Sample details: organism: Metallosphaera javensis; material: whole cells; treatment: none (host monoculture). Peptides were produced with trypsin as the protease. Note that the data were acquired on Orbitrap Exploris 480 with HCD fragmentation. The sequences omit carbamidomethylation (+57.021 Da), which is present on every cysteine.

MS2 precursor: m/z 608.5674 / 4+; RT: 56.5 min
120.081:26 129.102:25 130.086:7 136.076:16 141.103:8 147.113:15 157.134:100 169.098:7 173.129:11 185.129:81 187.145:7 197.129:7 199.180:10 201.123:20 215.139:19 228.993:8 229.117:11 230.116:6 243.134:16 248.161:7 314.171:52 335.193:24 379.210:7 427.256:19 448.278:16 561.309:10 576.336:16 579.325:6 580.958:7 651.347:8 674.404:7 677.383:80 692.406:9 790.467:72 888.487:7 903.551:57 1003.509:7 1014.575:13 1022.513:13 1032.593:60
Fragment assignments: {"y1 +K": 147.11, "y6": 651.35, "y9 +EEI": 1022.51, "b3 +LQH": 379.21, "b5 +VT": 579.33, "b6 +I": 692.41, "y1-18": 129.10, "y1-17": 130.09, "b5-18": 561.31, "b6-18": 674.40, "b18-18(2+)": 1003.51, "immonium F": 120.08}
Top candidate: LQHVTIPASDFTVEEIKN[+0.9840]GFGK (0.80)
Observed mass: 2430.240 Da